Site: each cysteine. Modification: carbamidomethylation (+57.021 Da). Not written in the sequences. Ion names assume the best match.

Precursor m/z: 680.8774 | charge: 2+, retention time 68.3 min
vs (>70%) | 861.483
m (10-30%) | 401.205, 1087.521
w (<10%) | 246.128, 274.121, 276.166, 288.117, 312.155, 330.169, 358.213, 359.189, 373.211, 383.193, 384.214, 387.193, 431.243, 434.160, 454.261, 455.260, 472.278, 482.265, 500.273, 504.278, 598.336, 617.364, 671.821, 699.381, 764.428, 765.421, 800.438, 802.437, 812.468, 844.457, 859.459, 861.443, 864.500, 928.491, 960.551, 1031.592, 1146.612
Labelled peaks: 276.17 y2 +TR, 504.28 y4 +VE, 617.36 y5 +L, 764.43 y6 +F, 861.48 y7 +P, 431.24 y7++, 960.55 y8 +V, 1031.59 y9 +A, 1146.61 y10 +D, 330.17 b3 +LTD, 401.21 b4 +A, 500.27 b5 +V, 387.19 y3-H2O, 844.46 y7-NH3, 312.16 b3-H2O, 383.19 b4-H2O, 482.27 b5-H2O, 373.21 a4, 472.28 a5, 288.12 int. TDA, 358.21 int. PFL
Interpretation: LTDAVPFLVETR
Chance of being right: 0.75
Measured neutral mass: 1359.740 Da

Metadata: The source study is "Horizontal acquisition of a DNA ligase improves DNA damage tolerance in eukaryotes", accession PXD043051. Sample from Adineta vaga. Experimental condition: material: whole animal soluble protein extract. Proteins were digested with trypsin. Data acquired on timsTOF Pro.